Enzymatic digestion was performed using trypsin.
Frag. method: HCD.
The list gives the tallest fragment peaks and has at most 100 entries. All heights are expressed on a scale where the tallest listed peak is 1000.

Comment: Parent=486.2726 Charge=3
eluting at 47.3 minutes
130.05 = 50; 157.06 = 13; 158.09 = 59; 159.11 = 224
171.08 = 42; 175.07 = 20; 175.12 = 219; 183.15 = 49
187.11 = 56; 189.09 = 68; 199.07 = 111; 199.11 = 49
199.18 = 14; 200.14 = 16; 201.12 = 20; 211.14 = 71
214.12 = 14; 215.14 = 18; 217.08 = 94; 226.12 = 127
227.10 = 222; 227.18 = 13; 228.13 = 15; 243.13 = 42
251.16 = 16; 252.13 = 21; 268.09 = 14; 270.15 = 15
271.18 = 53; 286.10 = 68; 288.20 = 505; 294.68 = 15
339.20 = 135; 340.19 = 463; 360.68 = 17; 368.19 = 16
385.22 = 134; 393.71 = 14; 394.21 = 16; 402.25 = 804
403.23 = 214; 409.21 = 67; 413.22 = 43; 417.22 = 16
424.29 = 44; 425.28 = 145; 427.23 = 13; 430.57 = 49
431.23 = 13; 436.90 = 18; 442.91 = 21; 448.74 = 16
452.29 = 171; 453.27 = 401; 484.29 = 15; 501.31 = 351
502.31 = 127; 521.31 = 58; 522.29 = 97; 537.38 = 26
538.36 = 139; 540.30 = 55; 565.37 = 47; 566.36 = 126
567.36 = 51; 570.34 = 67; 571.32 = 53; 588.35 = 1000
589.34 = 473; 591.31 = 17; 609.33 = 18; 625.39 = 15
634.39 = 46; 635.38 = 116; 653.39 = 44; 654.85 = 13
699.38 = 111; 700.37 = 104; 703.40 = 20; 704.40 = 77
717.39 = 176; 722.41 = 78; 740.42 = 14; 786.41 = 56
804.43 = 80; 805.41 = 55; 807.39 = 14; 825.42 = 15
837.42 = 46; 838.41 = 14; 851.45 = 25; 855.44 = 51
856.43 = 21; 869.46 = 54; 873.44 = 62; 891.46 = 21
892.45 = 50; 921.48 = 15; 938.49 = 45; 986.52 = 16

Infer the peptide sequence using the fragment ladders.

With a charge of 3+, the precursor at m/z 486.2726 amounts to 1455.796 Da as a neutral molecule.

y ions read from the C-terminal end; the starting point is water plus a proton (19.018):
y1 175.12: +156.10 = R
y2 288.20: +113.08 = L/I
y3 402.25: +114.05 = N
y4 501.31: +99.06 = V
y5 588.35: +87.04 = S
y6 717.39: +129.04 = E
y7 804.43: +87.04 = S
y8 891.46: +87.03 = S
MH+ - last y ion: 565.34 = a gap, left open

With a proton (1.007) as the starting point, the b ladder from the N-terminus reads:
b2 211.14: +210.13 = possibly L/I + P
b3 340.19: +129.05 = tentatively E
b4 453.27: +113.08 = L/I
b5 566.36: +113.09 = L/I
b6 653.39: +87.03 = S
b7 740.42: +87.03 = S
b8 869.46: +129.04 = E

From these steps alone: [210.13][129.05]LLSSESVNLR. Each L may be isoleucine.

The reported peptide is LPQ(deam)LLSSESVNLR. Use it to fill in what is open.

LP accounts for the 210.13 gap (calc. 210.137).
Q(deam) accounts for the 129.05 gap (calc. 129.043).
Peptide mass: 1455.793 Da (calculated).

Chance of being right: 98%
Annotated peaks: 157.06 int. SS-H2O; 158.09 y1-NH3; 159.11 int. SV-CO; 175.07 int. SS; 175.12 y1; 183.15 a2; 187.11 int. SV; 189.09 int. SE-CO; 199.07 int. SE-H2O; 199.11 int. PQ(deam)-CO; 199.18 int. LL-CO; 200.14 int. NL-CO; 201.12 int. LS; 211.14 b2; 214.12 int. VN; 215.14 int. Q(deam)L-CO; 217.08 int. SE; 227.10 int. PQ(deam); 227.18 int. LL; 228.13 int. NL; 243.13 int. Q(deam)L; 251.16 y4^2; 271.18 y2-NH3; 288.20 y2; 294.68 y5^2; 340.19 b3; 385.22 y3-NH3; 393.71 y7-H2O^2; 394.21 y7-NH3^2; 402.25 y3; 425.28 a4; 453.27 b4; 484.29 y4-NH3; 501.31 y4; 538.36 a5; 540.30 int. PQ(deam)LLS; 566.36 b5; 570.34 y5-H2O; 571.32 y5-NH3; 588.35 y5; 625.39 a6; 635.38 b6-H2O; 653.39 b6; 699.38 y6-H2O; 717.39 y6; 722.41 b7-H2O; 740.42 b7; 786.41 y7-H2O; 804.43 y7; 851.45 b8-H2O; 869.46 b8; 873.44 y8-H2O; 891.46 y8; 938.49 b9-H2O